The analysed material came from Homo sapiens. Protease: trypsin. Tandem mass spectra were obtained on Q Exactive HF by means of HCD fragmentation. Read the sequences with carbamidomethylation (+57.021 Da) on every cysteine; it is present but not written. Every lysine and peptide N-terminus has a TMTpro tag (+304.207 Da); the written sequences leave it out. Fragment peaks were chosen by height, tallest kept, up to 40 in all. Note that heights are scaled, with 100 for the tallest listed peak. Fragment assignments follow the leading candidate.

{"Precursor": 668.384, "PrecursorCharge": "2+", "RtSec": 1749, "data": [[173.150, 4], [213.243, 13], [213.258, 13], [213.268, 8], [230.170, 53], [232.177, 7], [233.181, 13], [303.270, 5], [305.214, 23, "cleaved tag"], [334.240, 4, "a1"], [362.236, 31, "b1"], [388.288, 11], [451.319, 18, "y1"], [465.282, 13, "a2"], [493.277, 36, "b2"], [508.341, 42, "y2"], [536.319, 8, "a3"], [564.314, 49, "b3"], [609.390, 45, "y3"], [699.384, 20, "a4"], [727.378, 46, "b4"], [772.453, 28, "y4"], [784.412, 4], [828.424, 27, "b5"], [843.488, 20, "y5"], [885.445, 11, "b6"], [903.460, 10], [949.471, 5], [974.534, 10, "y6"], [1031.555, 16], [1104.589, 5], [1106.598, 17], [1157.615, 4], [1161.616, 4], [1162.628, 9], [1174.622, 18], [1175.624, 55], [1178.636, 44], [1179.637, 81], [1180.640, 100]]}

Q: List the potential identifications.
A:
  GMAYTGK [0.99]